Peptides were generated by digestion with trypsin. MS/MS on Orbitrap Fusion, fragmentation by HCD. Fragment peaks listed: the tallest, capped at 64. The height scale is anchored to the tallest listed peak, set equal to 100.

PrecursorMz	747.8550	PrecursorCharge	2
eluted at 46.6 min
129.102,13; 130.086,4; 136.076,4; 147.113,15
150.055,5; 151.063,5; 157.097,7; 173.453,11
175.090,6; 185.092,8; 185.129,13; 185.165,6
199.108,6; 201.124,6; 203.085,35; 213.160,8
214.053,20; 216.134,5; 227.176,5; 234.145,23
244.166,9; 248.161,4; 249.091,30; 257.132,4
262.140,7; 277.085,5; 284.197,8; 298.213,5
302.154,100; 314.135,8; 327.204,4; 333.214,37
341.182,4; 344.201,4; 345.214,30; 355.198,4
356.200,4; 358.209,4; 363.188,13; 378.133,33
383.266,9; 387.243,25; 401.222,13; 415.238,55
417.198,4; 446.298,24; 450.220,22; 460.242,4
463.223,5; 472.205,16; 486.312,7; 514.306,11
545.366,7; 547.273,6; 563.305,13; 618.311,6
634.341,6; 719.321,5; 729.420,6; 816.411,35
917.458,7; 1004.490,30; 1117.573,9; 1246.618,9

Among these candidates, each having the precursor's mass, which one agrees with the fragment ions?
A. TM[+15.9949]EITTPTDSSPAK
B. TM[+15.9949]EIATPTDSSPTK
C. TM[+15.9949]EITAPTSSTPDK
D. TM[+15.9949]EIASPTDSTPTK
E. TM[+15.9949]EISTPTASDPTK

E: TM[+15.9949]EISTPTASDPTK.

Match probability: 99%
Peak identities: 129.10 y1-H2O; 130.09 y1-NH3; 147.11 y1; 185.09 b2-CH4SO; 248.16 y2; 249.09 b2; 314.14 b3-CH4SO; 327.20 y3-H2O; 345.21 y3; 378.13 b3; 460.24 y4; 472.21 internal PTASD; 547.27 y5; 618.31 y6; 816.41 y8; 917.46 y9; 1004.49 y10; 1117.57 y11; 1246.62 y12